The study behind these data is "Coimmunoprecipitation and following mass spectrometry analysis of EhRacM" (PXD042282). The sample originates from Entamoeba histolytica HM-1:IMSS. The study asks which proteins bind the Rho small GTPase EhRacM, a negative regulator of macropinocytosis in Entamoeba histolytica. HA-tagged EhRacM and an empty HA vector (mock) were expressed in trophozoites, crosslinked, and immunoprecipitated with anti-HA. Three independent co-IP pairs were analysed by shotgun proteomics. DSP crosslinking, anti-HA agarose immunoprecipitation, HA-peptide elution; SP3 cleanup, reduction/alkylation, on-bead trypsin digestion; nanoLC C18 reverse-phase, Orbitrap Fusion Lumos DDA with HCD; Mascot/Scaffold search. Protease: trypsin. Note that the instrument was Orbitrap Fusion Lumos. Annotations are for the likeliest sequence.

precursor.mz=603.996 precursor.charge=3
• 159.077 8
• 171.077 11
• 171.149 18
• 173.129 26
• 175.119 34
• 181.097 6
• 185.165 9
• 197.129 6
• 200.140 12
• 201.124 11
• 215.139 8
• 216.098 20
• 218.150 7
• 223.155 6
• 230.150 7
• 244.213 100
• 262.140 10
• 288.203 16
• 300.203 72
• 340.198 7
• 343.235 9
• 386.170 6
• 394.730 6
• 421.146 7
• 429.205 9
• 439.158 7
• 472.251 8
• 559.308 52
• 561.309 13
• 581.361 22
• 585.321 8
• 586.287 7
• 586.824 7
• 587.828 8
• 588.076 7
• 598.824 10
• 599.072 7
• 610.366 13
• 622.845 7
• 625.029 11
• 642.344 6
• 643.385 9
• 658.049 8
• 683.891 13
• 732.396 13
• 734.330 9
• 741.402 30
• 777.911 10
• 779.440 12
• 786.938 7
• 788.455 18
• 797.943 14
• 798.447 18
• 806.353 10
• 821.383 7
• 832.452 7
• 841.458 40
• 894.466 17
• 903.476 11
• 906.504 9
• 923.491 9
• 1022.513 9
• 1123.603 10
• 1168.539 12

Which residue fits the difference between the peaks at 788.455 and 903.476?
Between the peaks lies a gap of 115.021, matching aspartate (D), for which the residue mass is 115.027.

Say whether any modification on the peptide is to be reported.
Nope.

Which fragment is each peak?
- y2, 262.140
- y5, 559.308
- y7, 788.455
- y7²⁺, 394.730
- y8, 903.476
- y12²⁺, 683.891
- y13²⁺, 741.402
- y14²⁺, 797.943
- y15²⁺, 841.458
- y15³⁺, 561.309
- b3, 216.098
- b10, 1022.513
- y13-H2O²⁺, 732.396
- internal SIDR, 472.251
- y14²⁺ 13C, 798.447

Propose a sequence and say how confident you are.
GASIDRPPIDTKPSLDK
Chance of being right: 99%